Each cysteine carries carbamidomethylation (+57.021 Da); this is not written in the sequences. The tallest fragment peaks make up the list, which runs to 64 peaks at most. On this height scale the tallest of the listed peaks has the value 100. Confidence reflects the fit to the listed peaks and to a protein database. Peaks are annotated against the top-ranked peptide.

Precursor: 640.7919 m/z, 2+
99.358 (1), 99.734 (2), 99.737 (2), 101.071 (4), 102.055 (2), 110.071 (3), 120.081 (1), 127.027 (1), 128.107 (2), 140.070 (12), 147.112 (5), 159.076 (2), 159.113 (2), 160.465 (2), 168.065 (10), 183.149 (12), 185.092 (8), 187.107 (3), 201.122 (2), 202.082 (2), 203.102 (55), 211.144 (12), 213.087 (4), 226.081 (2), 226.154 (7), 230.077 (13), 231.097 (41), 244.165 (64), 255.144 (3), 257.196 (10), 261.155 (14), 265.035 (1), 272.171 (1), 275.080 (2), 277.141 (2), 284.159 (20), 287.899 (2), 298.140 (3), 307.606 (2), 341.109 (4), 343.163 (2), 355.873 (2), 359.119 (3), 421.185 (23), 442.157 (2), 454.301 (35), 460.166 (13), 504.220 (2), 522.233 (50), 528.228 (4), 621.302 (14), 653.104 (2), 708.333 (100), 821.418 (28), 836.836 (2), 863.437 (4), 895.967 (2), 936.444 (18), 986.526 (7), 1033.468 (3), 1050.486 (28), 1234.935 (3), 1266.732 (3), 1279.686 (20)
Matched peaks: [(147.112, "y1 +K"), (261.155, "y3 +GG"), (421.185, "y4 +C"), (522.233, "y5 +T"), (621.302, "y6 +V"), (708.333, "y7 +S"), (821.418, "y8 +I"), (936.444, "y9 +D"), (1050.486, "y10 +N"), (231.097, "b2 +TE"), (460.166, "b4 +ND"), (187.107, "y2-NH3"), (504.220, "y5-H2O"), (1033.468, "y10-NH3"), (213.087, "b2-H2O"), (442.157, "b4-H2O"), (203.102, "a2"), (201.122, "IS internal"), (202.082, "ND-CO internal"), (230.077, "ND internal"), (275.080, "CGG internal"), (341.109, "END-H2O internal"), (343.163, "NDI internal"), (359.119, "END internal"), (102.055, "imm(E)")]
Peptide: TENDISVTCGGK
Match probability: 99%
PTMs: only the fixed ones
Chemical formula: C50H85N15O22S
Error: -1.7 ppm
Bond coverage: 9 of 11
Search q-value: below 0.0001
From protein: Voltage-dependent anion-selective channel,putative (G4M1U8)
Species: Schistosoma mansoni
Measured neutral mass: 1279.569 Da
Residues whose order the peaks leave open: T1-E2

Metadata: Sample: Schistosoma mansoni. Protease for the digest: trypsin. Instrument | Q Exactive HF.